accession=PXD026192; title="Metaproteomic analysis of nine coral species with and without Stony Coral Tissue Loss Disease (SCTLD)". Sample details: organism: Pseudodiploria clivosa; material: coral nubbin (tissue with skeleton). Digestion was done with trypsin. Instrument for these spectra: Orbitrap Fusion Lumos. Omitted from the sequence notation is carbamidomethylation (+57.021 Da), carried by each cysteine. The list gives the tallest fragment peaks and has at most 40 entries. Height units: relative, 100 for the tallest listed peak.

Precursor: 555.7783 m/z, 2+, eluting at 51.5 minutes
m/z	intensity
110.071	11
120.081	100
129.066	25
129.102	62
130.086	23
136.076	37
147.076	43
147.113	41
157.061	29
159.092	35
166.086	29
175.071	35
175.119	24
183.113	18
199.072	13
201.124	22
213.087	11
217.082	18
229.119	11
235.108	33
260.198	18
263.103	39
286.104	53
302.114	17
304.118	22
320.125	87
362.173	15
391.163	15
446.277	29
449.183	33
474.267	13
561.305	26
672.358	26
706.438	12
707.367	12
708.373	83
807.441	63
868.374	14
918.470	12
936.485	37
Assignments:
147.113	y_1
260.198	y_2
446.277	y_3
561.305	y_4
708.373	y_5
807.441	y_6
936.485	y_7
175.071	b_2
304.118	b_3
129.102	y_1-18
130.086	y_1-17
918.470	y_7-18
157.061	b_2-18
286.104	b_3-18
147.076	a_2
199.072	internal SE-18
201.124	internal EV-28
217.082	internal SE
229.119	internal EV
235.108	internal FN[Deamidated]-28
263.103	internal FN[Deamidated]
302.114	internal N[Deamidated]W
362.173	internal VFN[Deamidated]
449.183	internal FN[Deamidated]W
120.081	F immonium
159.092	W immonium
Ranked matches:
  SSEVFN[Deamidated]WIK: 0.99
Mods: deamidation on N6 | Elemental formula: C52H75N11O16 | Precursor mass error: +2.4 ppm | Cleavages seen: 7 of 8 | Precursor neutral mass: 1109.542 Da